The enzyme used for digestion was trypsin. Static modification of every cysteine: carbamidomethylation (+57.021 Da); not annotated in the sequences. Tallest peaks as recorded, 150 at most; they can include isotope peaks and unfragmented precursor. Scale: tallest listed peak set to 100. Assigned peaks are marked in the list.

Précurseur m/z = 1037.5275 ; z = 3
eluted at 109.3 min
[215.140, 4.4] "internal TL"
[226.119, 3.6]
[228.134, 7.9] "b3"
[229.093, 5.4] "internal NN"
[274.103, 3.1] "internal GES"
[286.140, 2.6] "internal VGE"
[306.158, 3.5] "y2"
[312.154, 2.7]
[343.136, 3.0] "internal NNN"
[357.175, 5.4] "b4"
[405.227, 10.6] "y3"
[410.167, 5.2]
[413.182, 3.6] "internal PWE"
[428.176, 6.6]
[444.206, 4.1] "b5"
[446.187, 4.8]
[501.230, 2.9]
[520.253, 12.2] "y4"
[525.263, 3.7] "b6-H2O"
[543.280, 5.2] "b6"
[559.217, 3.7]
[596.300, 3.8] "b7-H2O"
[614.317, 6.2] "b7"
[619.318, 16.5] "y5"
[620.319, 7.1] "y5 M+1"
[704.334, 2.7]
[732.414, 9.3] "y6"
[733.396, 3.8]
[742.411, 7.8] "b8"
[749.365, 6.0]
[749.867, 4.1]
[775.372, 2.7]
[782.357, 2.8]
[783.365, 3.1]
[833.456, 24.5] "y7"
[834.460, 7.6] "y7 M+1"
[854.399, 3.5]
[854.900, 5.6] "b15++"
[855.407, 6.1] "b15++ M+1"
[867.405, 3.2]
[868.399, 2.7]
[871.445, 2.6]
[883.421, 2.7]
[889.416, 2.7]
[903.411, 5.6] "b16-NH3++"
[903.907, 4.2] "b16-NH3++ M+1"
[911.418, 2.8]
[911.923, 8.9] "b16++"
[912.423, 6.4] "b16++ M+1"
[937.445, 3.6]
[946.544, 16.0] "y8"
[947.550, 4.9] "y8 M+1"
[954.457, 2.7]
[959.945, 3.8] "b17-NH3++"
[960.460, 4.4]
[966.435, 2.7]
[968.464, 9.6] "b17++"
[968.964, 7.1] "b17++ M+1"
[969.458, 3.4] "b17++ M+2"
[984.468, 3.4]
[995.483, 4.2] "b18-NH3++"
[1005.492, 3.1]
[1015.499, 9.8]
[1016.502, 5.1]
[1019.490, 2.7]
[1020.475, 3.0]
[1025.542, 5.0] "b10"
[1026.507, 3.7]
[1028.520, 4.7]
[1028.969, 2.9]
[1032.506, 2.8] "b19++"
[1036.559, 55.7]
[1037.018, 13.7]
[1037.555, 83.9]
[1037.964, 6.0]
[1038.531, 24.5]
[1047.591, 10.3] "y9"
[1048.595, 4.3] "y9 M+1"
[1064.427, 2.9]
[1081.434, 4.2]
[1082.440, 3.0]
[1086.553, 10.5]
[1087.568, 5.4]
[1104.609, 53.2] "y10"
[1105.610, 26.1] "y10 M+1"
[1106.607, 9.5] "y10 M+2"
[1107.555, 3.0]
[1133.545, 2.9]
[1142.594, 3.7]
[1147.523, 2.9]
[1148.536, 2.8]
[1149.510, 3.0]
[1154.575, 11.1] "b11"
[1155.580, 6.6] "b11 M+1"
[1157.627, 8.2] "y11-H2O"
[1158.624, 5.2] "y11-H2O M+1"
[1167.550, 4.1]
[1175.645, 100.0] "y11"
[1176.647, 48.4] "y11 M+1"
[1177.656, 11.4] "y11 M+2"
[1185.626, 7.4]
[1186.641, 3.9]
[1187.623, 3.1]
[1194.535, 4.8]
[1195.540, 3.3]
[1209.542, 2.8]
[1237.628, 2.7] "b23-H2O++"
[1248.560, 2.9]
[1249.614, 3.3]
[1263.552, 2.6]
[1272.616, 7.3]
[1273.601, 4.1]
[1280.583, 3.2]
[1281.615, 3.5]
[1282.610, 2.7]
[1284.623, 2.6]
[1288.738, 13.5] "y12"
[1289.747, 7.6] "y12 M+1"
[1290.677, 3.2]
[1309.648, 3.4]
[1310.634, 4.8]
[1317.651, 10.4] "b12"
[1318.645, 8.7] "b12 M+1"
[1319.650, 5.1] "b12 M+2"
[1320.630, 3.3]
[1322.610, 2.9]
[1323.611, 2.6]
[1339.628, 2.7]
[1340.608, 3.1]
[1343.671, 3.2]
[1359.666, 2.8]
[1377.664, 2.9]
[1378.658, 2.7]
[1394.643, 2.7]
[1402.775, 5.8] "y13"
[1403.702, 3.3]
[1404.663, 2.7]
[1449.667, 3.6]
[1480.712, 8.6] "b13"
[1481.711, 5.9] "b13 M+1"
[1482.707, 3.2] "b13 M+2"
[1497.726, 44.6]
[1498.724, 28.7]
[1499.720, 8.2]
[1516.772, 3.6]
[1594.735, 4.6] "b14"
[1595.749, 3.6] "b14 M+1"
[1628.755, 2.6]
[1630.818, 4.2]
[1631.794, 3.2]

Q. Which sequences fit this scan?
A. AVGESVAKPWEYYNNNIAGTLTLVDVMR
Confidence in the match: 99%
Could also be: none in contention